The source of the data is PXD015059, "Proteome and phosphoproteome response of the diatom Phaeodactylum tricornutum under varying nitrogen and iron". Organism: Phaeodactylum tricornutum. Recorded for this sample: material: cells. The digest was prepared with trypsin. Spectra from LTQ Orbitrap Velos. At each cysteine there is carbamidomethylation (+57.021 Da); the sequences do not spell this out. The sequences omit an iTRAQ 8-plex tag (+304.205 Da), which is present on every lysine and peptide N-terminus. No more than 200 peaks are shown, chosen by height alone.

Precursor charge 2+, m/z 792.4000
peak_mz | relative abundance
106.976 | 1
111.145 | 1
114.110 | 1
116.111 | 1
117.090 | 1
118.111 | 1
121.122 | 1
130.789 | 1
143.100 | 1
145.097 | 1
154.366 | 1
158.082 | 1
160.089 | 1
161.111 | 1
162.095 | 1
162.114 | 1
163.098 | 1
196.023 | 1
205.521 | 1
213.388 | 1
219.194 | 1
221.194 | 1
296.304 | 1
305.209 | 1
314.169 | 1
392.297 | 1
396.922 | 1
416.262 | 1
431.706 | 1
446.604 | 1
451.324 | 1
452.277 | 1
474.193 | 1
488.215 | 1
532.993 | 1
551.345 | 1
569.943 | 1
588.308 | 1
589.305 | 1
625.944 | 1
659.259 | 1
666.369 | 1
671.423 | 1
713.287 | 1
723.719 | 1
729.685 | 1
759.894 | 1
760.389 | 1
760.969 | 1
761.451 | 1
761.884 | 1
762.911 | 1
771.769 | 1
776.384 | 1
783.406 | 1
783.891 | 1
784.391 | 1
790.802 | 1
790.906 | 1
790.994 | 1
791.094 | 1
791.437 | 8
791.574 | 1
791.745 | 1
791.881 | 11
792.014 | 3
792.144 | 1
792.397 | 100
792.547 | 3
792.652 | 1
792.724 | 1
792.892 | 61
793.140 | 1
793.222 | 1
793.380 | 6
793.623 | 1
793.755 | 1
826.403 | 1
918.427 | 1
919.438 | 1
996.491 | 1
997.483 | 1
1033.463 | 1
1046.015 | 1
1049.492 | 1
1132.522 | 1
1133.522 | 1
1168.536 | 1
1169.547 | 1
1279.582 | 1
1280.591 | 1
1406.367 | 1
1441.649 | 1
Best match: FVDQSDGDIQR, probability 0.98
PTMs: only the fixed ones
Formula: C60[13C]7H106N19[15N]O24
Monoisotopic mass: 1582.7894 Da
Precursor error: -2.5 ppm
Explained intensity: 49%
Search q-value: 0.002
Observed mass: 1582.785 Da
Residues whose order the peaks leave open: Q4-D6, G7-D8, I9-R11
Peak identities: 114.110 -> tag reporter; 116.111 -> tag reporter; 118.111 -> tag reporter; 121.122 -> tag reporter; 305.209 -> tag ion; 416.262 -> y(3); 452.277 -> b(1); 551.345 -> b(2); 588.308 -> y(5); 666.369 -> b(3); 783.406 -> precursor-H2O²⁺; 783.891 -> precursor-NH3²⁺; 784.391 -> precursor-NH3²⁺ iso1; 792.397 -> precursor²⁺; 918.427 -> y(8); 919.438 -> y(8) iso1; 996.491 -> b(6); 1033.463 -> y(9); 1132.522 -> y(10); 1133.522 -> y(10) iso1; 1168.536 -> b(8); 1169.547 -> b(8) iso1